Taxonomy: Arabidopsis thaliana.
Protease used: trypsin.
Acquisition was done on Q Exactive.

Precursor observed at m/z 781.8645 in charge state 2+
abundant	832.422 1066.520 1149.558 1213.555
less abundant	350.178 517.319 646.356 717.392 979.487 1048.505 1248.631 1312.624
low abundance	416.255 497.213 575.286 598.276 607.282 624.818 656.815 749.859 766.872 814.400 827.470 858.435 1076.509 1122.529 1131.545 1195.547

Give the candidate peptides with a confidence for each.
{"SYVM[+15.9949]SFDAETLQR": "99%"}

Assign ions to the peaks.
517.319 = y(4); 646.356 = y(5); 717.392 = y(6); 832.422 = y(7); 979.487 = y(8); 1066.520 = y(9); 1213.555 = y(10); 607.282 = y(10)++; 1312.624 = y(11); 656.815 = y(11)++; 350.178 = b(3); 497.213 = b(4); 814.400 = y(7)-H2O; 1048.505 = y(9)-H2O; 1149.558 = y(10)-CH4SO; 1195.547 = y(10)-H2O; 575.286 = y(10)-CH4SO++; 598.276 = y(10)-H2O++; 1248.631 = y(11)-CH4SO; 624.818 = y(11)-CH4SO++